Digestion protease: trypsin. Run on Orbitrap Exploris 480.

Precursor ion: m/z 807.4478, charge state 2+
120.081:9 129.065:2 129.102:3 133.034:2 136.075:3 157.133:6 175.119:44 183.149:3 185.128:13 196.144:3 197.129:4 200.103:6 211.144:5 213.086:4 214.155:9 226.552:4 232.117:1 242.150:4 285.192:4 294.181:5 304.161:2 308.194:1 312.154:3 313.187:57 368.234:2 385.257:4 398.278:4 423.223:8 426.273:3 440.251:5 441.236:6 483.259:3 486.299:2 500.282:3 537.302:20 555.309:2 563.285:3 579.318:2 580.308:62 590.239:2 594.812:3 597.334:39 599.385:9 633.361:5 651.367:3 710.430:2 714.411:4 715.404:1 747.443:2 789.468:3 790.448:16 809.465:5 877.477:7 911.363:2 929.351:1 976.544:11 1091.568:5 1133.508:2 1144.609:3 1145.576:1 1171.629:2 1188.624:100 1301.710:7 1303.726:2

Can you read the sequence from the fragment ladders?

The precursor is at m/z 807.4478, its charge is 2+, and its neutral mass is 1612.881 Da.

Beginning at water plus a proton (19.018), read the y ions from the C-terminus:
y1 175.119: +156.101 = R
y3 385.257: +210.138 = possibly L/I + P (order not shown)
y4 486.299: +101.042 = T
y5 599.385: +113.086 = L/I
y6 714.411: +115.026 = D
y7 877.477: +163.066 = Y
y8 976.544: +99.067 = V
y9 1091.568: +115.024 = D
y10 1188.624: +97.056 = P
y11 1301.710: +113.086 = L/I
Spacing between the final y ion and MH+: 312.18 = a stretch that the mass alone does not identify

Here is the b series, read from the N-terminus and starting from a proton (1.007):
b2 185.128: +184.121 = possibly A + L/I (order not shown)
b3 313.187: +128.059 = Q
b4 426.273: +113.086 = L/I

Result: <184.121>QLPDVYDLT<210.138>R, incomplete where a mass is shown. Leu and Ile weigh the same, so both are written L.

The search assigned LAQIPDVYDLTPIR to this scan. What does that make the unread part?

LA weighs 184.121, for the gap of 184.121.
PI weighs 210.137, for the gap of 210.138.
The whole peptide comes to 1612.882 Da, against 1612.881 measured.

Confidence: 0.99
Assigned peaks: 175.119 y1, 385.257 y3, 486.299 y4, 599.385 y5, 714.411 y6, 877.477 y7, 976.544 y8, 1091.568 y9, 1188.624 y10, 594.812 y10^2+, 1301.710 y11, 651.367 y11^2+, 185.128 b2, 313.187 b3, 426.273 b4, 368.234 y3-NH3, 157.133 a2, 285.192 a3, 398.278 a4, 183.149 IP-CO internal, 200.103 AQ internal, 211.144 IP internal, 213.086 PD internal, 214.155 QI-CO internal, 242.150 QI internal, 312.154 PDV internal, 136.075 immonium Y